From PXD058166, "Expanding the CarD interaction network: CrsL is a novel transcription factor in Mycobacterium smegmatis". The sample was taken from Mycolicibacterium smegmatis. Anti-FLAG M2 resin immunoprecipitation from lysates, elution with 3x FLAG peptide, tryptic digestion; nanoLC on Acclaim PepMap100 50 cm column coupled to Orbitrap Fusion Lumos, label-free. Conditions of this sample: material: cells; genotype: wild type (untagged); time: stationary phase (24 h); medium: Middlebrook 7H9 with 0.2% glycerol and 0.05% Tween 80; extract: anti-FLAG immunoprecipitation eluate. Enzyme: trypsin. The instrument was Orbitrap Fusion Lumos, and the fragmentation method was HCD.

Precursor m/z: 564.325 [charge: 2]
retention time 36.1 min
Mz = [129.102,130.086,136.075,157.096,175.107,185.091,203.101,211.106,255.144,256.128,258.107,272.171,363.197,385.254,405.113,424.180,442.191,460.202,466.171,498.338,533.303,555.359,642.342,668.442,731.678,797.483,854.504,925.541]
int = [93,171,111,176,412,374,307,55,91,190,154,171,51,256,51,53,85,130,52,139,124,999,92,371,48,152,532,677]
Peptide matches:
#1 TTAGEIGILPR (confidence 0.99)
Modified residues: none
Monoisotopic mass: 1126.6346 Da
Explained intensity: 82%
Backbone bonds with an ion: 8 of 10
Protein: ATP synthase epsilon chain (atpC, A0R1Z9)
Location: 27-37
Observed mass: 1126.635 Da
Matched peaks:
- 175.11: a2
- 185.09: b2-H2O
- 203.10: b2
- 255.14: y2-NH3
- 256.13: b3-H2O
- 258.11: int(AGE)
- 272.17: y2
- 385.25: y3
- 442.19: b5-H2O
- 460.20: b5
- 498.34: y4
- 555.36: y5
- 668.44: y6
- 797.48: y7
- 854.50: y8
- 925.54: y9